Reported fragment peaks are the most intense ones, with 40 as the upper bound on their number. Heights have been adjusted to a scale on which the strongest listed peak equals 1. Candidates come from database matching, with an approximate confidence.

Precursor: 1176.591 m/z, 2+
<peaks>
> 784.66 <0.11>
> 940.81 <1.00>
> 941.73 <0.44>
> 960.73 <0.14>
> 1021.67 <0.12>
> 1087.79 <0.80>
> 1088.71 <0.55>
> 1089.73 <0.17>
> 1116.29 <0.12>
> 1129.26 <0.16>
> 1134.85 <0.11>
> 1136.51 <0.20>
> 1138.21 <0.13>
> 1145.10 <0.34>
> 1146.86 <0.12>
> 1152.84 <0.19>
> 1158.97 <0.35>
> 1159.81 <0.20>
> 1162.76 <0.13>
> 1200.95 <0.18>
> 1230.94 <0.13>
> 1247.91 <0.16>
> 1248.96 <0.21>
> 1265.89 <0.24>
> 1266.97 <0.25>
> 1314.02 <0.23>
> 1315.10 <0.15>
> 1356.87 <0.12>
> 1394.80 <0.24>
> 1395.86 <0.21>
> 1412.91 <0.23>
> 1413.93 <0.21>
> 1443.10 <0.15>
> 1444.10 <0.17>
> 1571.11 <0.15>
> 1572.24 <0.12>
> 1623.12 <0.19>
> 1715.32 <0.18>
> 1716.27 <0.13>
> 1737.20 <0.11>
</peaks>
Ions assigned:
y8	940.81
y9 +M(+15.99)	1087.79
y10 +I	1200.95
y11 +L	1314.02
y12 +E	1443.10
y14 +GA	1571.11
b12	1152.84
b13 +I	1265.89
b14 +M(+15.99)	1412.91
b16 +PI	1623.12
b11-H2O	1021.67
b12-H2O	1134.85
b13-H2O	1247.91
b14-H2O	1394.80
y8 13C	941.73
y9 13C	1088.71
y11 13C	1315.10
b14 13C	1413.93
y12 13C	1444.10
y14 13C	1572.24
What it could be:
1. TGYSTQGSGAELIM(+15.99)PILDNQLK | fairly confident
Chemical formula: C101H166N26O36S
Bond coverage: 7 of 21
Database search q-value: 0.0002
Observed mass: 2351.167 Da

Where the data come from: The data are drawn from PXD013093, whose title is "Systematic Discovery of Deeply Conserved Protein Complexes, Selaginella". Origin (species): Selaginella moellendorffii. Experimental condition: run type: fraction series; material: green tissue; extract: native protein extract, size exclusion chromatography; fraction: SEC fraction 06. Enzymatic digestion was performed using trypsin. Mass spectrometer: Orbitrap Fusion Lumos. The fragment scans are low resolution (about ±0.5 m/z).